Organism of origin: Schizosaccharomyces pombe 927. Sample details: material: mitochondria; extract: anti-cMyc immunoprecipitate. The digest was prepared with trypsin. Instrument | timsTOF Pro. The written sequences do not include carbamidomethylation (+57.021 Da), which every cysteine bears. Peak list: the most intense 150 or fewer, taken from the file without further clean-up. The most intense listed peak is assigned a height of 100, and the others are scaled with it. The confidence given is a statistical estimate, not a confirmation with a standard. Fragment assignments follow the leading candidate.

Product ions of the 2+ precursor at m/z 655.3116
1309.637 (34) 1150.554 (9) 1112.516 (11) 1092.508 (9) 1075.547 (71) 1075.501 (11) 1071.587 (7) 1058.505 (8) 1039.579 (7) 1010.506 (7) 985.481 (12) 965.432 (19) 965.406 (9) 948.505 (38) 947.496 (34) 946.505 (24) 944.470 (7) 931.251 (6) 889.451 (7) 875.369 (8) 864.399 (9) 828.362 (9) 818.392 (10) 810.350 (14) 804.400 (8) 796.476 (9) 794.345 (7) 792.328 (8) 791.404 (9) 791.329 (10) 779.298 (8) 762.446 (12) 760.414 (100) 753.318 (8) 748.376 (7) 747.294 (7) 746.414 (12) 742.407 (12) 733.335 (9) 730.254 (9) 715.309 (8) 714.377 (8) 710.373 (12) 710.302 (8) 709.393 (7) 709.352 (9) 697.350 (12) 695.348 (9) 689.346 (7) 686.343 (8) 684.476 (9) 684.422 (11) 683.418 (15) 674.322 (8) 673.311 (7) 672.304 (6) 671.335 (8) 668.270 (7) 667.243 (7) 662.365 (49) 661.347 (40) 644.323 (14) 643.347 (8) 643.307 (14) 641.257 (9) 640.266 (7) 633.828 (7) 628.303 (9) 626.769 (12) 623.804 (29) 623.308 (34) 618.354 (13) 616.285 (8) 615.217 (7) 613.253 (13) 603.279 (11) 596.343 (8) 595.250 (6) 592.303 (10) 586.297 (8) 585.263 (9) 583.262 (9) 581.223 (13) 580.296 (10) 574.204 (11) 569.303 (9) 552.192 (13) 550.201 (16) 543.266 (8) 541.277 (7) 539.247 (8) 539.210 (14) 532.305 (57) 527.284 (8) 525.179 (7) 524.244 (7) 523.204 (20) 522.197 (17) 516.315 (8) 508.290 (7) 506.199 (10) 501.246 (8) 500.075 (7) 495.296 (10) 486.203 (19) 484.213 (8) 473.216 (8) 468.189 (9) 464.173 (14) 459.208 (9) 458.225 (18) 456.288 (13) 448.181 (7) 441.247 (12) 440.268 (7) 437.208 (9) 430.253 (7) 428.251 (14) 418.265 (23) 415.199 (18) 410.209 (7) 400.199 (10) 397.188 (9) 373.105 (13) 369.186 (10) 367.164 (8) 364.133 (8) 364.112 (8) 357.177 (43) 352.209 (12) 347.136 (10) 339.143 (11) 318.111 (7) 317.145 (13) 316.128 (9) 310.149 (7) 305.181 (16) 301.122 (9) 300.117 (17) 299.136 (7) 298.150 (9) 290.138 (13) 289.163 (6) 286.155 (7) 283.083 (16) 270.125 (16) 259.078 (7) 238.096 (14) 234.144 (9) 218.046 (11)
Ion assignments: 234.14 is y2, 300.12 is b3-CH4SO, 305.18 is y3, 357.18 is internal ENI, 364.11 is b3, 397.19 is internal EWV-H2O, 415.20 is internal EWV, 418.27 is y4, 522.20 is a4, 532.31 is y5, 550.20 is b4, 585.26 is b5-CH4SO, 603.28 is y10-NH3 2+, 623.31 is precursor-CH4SO 2+, 643.35 is y6-H2O, 644.32 is y6-NH3, 661.35 is y6, 742.41 is y7-H2O, 760.41 is y7, 946.51 is y8, 1058.51 is y9-NH3, 1075.55 is y9
Peptide call: SM[Oxidation]EWVENIASK (very high, 99%)
Share of listed intensity explained: 29% | Backbone bonds with an ion: 8 of 10 | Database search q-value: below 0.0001 | Protein: CUE domain-containing protein 5 (SPBC16E9.02c, O14319) | Position in protein: 163-173 | Protein's organism: Schizosaccharomyces pombe | Observed mass: 1308.609 Da | Residues whose order the peaks leave open: S1-M2, S10-K11